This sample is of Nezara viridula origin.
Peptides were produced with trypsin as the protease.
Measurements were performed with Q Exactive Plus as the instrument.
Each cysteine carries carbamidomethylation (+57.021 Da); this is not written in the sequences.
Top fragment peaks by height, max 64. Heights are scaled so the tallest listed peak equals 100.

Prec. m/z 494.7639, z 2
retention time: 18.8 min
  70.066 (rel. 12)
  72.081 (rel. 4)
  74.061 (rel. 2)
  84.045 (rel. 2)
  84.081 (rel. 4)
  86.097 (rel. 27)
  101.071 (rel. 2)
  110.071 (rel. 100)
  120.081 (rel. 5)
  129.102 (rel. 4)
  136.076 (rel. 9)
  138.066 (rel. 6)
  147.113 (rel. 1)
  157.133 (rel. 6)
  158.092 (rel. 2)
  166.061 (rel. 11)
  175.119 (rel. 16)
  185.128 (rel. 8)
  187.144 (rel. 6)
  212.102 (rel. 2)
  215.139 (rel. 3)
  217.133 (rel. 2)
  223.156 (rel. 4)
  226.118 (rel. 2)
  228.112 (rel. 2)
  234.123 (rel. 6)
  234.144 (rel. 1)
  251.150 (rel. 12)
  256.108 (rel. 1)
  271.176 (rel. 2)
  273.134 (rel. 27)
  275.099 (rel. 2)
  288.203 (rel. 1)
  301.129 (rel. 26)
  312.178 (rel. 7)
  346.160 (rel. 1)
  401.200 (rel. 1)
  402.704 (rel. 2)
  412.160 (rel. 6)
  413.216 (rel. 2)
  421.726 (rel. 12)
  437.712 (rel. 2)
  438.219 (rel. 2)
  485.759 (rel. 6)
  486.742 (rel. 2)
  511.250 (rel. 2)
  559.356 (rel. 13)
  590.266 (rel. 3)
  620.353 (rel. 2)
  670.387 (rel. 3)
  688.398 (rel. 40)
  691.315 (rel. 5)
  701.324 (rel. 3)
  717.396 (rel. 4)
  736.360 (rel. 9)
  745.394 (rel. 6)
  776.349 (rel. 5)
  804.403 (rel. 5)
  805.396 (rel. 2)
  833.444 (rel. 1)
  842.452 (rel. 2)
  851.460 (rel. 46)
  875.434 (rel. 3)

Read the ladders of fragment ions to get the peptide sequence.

Precursor m/z 494.7639 at 2+ works out to 987.513 Da neutral mass.

y series, read from the C-terminus, starting from water plus a proton (19.018):
y1 175.119: +156.101 = R
y2 288.203: +113.084 = L/I
y? 559.356: +271.153 = a stretch that the mass alone does not identify
y? 688.398: +129.042 = E
y? 851.460: +163.062 = Y
How far from the last y ion to MH+? 137.06 = H

From the N-terminus, the b series, with one proton (1.007) as its origin:
b2 301.129: +300.122 = a gap consistent with H + Y, or N + W
b? 701.324: +400.195 = a stretch that the mass alone does not identify
Subtract the last b ion from the whole peptide (MH+, less water): 269.19 = a gap consistent with L/I + R

Combined: HYE[gap 271.153]LR. These steps give only the mass of each gap. L is written for L/I.

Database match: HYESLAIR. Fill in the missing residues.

271.153 Da is SLA, whose residues add up to 271.153.
Its calculated mass is 987.514 Da, and the precursor gives 987.513.

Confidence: 99%
Fragment annotation:
- imm(E-18), 84.045
- imm(L/I), 86.097
- imm(H), 110.071
- imm(Y), 136.076
- int LA-28, 157.133
- y1-17, 158.092
- y1, 175.119
- int LA, 185.128
- y2-17, 271.176
- a2, 273.134
- y2, 288.203
- b2, 301.129
- int ESLA, 401.200
- b3-18, 412.160
- precursor-18^2+, 485.759
- y5, 559.356
- y6-18, 670.387
- y6, 688.398
- b6, 701.324
- y7-18, 833.444
- y7, 851.460